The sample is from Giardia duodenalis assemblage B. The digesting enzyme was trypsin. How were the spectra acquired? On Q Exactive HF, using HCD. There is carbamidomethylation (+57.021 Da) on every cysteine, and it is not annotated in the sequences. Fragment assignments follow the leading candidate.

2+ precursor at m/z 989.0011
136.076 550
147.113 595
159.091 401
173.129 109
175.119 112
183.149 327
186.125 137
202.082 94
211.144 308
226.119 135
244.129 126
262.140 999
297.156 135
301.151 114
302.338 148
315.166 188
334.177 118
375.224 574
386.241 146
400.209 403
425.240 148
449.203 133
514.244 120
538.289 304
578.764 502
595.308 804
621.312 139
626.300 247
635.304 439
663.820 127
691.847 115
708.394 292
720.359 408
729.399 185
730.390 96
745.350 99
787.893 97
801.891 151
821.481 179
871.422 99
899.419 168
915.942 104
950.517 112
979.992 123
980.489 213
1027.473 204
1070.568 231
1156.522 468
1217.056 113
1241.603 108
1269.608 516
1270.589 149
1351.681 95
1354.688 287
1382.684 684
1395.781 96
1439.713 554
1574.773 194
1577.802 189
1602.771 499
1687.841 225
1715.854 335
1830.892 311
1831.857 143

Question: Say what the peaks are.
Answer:
m/z 147.113: y1+
m/z 262.140: y2+
m/z 375.224: y3+
m/z 538.289: y4+
m/z 595.308: y5+
m/z 708.394: y6+
m/z 821.481: y7+
m/z 950.517: y8+
m/z 1351.681: y11+
m/z 1577.802: y13+
m/z 400.209: b3+
m/z 626.300: b5+
m/z 899.419: b7+
m/z 1027.473: b8+
m/z 514.244: b8++
m/z 1156.522: b9+
m/z 578.764: b9++
m/z 1269.608: b10+
m/z 635.304: b10++
m/z 1382.684: b11+
m/z 691.847: b11++
m/z 1439.713: b12+
m/z 720.359: b12++
m/z 1602.771: b13+
m/z 801.891: b13++
m/z 1715.854: b14+
m/z 1830.892: b15+
m/z 915.942: b15++
m/z 244.129: y2-H2O+
m/z 871.422: a7+
m/z 1241.603: a10+
m/z 1354.688: a11+
m/z 1574.773: a13+
m/z 979.992: parent-H2O++
m/z 980.489: parent-NH3++
m/z 334.177: internal-LGY
m/z 449.203: internal-GYID
m/z 136.076: Imm-Y
m/z 159.091: Imm-W

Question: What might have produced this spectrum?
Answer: WGRPECLQELLGYIDK
Estimated confidence: 98%

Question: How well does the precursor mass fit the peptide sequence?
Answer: The error is +2.6 ppm relative to the theoretical m/z of 988.9986.